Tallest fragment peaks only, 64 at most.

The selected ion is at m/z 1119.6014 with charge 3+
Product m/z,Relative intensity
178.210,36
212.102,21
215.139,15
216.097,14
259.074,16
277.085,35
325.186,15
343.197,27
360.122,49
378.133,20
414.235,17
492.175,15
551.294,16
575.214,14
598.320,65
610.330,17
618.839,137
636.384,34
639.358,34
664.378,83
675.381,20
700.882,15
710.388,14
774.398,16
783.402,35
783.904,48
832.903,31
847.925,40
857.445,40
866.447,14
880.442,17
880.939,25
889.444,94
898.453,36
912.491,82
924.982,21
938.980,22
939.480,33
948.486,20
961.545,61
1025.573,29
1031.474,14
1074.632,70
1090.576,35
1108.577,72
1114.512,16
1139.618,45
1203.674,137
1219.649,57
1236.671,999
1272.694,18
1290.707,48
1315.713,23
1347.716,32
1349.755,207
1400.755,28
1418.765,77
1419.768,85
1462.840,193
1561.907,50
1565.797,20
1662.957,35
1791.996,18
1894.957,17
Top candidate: ITAGIAHPSILESQM(ox)ETVIIPNLGTRPPQEK
Confidence: firm
Modified residues: oxidation on M15
Formula: C147H246N40O47S
Calculated mass: 3355.7810 Da
Error: +0.4 ppm
Share of listed intensity explained: 88%
Fragment ions: 212.102: internal PN, 215.139: b2, 216.097: internal SQ, 259.074: internal M(ox)E-H2O, 277.085: internal M(ox)E, 325.186: b4-H2O, 343.197: b4, 360.122: internal M(ox)ET-H2O, 378.133: internal M(ox)ET, 492.175: internal ESQM(ox), 598.320: y5, 610.330: y11-NH3++, 618.839: y11++, 636.384: a7, 639.358: internal PNLGTR, 664.378: b7, 675.381: y12++, 700.882: b14-H2O++, 774.398: b15-H2O++, 783.402: b15++, 783.904: b15++ iso1, 847.925: b16++, 889.444: b17-H2O++, 898.453: b17++, 912.491: y8, 938.980: b18-H2O++, 939.480: b18-H2O++ iso1, 961.545: b10, 1025.573: y9, 1074.632: b11, 1139.618: y10, 1203.674: b12, 1219.649: y11-NH3, 1236.671: y11, 1272.694: b13-H2O, 1290.707: b13, 1349.755: y12, 1400.755: b14-H2O, 1418.765: b14, 1419.768: b27-H2O++, 1462.840: y13, 1561.907: y14, 1565.797: b15, 1662.957: y15, 1791.996: y16, 1894.957: b18

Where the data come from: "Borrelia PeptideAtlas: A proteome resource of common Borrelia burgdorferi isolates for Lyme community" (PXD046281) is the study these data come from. Sample from Borreliella burgdorferi. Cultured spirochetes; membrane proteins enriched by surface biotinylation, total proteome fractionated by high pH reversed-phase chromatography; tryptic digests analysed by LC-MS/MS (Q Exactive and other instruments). Conditions of this sample: run type: fraction series; strain: B31-5A4; extract: total proteome, high pH reversed-phase fractionation; fraction: fraction 8.